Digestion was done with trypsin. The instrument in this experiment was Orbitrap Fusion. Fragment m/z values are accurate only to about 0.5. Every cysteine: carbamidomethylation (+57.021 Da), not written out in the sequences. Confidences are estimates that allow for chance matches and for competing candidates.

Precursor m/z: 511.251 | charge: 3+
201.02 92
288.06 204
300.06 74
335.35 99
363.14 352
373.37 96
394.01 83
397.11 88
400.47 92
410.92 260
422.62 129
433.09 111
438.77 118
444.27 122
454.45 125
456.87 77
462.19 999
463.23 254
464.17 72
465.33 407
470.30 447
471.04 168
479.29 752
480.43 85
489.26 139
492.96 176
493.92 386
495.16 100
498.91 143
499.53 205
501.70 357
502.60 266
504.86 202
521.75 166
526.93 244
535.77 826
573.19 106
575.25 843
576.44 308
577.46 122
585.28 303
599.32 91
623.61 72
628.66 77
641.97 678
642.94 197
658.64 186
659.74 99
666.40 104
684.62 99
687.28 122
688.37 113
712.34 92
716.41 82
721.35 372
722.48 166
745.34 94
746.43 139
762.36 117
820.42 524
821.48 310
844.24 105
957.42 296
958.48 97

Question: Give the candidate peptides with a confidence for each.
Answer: SQGHDDFGLLVSEK (prob. 0.99)

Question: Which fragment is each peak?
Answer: y4 (462.19) | y5 (575.25) | b10++ (535.77) | b9++ (479.29) | b9-H2O++ (470.30) | y3 (363.14) | y5 iso1 (576.44) | b11++ (585.28) | b9 (957.42) | y4 iso1 (463.23) | b10-H2O++ (526.93) | y12++ (658.64) | b8++ (422.62) | y4-H2O (444.27) | b8 (844.24) | b9 iso1 (958.48) | y7++ (373.37) | y7 (745.34) | b7++ (394.01) | b12++ (628.66)

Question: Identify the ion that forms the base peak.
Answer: m/z 462.19 represents y4, namely the last 4 residues (VSEK), charge 1+.